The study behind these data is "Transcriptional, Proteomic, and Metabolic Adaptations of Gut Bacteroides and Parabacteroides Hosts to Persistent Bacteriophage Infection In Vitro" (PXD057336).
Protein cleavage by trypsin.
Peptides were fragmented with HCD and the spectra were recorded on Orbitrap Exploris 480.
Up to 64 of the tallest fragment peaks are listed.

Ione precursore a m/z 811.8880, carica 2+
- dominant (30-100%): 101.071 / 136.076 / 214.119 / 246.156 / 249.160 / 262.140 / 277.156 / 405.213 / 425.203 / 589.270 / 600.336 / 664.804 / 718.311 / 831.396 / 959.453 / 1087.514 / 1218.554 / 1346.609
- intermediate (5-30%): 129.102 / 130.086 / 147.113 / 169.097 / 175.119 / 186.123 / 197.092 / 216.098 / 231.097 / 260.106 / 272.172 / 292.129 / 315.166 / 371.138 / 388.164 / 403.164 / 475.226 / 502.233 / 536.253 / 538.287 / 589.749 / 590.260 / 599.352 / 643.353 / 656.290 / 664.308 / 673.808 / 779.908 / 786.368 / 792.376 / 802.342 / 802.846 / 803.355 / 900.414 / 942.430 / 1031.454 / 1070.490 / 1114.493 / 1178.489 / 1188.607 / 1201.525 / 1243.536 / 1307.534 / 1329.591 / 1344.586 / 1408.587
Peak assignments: 175.119 y1+ +R; 246.156 y2+ +A; 475.226 y4+ +ND; 589.270 y5+ +N; 718.311 y6+ +E; 831.396 y7+ +L; 959.453 y8+ +Q; 1087.514 y9+ +Q; 1218.554 y10+ +M; 1346.609 y11+ +Q; 673.808 y11++; 277.156 b2+ +LY; 405.213 b3+ +Q; 536.253 b4+ +M; 664.308 b5+ +Q; 792.376 b6+ +Q; 942.430 y8-NH3+; 1070.490 y9-NH3+; 1201.525 y10-NH3+; 1329.591 y11-NH3+; 664.804 y11-H2O++; 249.160 a2+; 260.106 internal-QM; 292.129 internal-YQ; 388.164 internal-QMQ; 101.071 Q immonium; 136.076 Y immonium
Assignment: LYQMQQLENNDAR
Conf.: 90%
Mods: none | Formula: C67H107N21O24S | Calculated mass: 1621.7519 Da | Error: +5.9 ppm | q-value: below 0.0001 | Stretches of unproven order: L1-Y2, N10-D11
Probable co-eluting peptide: VNTEM(+15.99)MNTM(+15.99)IYDK [z=2] - 147.113 y1+; 214.119 b2+; 262.140 y2+; 315.166 b3+; 425.203 y3+; 538.287 y4+; 786.368 y6+; 900.414 y7+; 1031.454 y8+; 1178.489 y9+; 1307.534 y10+; 1408.587 y11+